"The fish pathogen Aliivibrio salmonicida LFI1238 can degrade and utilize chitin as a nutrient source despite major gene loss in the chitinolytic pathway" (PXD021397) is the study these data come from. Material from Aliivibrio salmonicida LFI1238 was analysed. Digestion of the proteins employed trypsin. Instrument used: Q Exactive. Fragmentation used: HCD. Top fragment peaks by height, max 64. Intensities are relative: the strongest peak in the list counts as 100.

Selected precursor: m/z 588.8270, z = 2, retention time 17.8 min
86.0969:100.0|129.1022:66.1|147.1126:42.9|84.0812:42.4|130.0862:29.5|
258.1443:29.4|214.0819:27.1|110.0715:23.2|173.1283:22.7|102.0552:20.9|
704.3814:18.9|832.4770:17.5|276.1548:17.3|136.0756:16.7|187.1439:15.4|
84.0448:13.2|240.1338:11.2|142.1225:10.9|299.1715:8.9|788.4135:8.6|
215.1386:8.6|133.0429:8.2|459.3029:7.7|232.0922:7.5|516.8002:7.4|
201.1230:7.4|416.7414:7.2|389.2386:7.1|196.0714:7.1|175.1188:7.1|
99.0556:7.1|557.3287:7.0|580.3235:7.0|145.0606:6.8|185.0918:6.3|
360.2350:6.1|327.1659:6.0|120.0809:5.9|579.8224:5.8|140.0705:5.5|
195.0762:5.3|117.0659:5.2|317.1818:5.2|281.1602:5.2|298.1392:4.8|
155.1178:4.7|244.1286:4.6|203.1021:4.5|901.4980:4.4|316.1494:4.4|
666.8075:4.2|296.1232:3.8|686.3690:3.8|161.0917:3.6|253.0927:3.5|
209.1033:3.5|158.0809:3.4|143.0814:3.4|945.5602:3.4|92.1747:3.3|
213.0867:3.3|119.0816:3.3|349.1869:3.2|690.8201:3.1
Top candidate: GSSIKDSLLEK
How sure: confident, 99%
Formula: C50H89N13O19
Theoretical neutral mass: 1175.6398 Da
Precursor error: -0.3 ppm
Protein's organism: Aliivibrio salmonicida
Measured neutral mass: 1175.639 Da
Stretches of unproven order: G1-S2, D6-L8
Marked peaks:
mz,ion
84.0448,immonium E-H2O
84.0812,immonium K-NH3
86.0969,immonium L/I
102.0552,immonium E
117.0659,a2
129.1022,y1-H2O
130.0862,y1-NH3
145.0606,b2
147.1126,y1
173.1283,internal SI-CO
201.1230,internal SI
214.0819,b3-H2O
232.0922,b3
244.1286,internal KD
258.1443,y2-H2O
276.1548,y2
298.1392,internal DSL-H2O
316.1494,internal DSL
327.1659,b4-H2O
389.2386,y3
416.7414,y7^2
516.8002,y9^2
579.8224,precursor-H2O^2
580.3235,precursor-H2O^2 M+1
686.3690,y6-H2O
704.3814,y6
788.4135,b8
832.4770,y7
901.4980,b9
945.5602,y8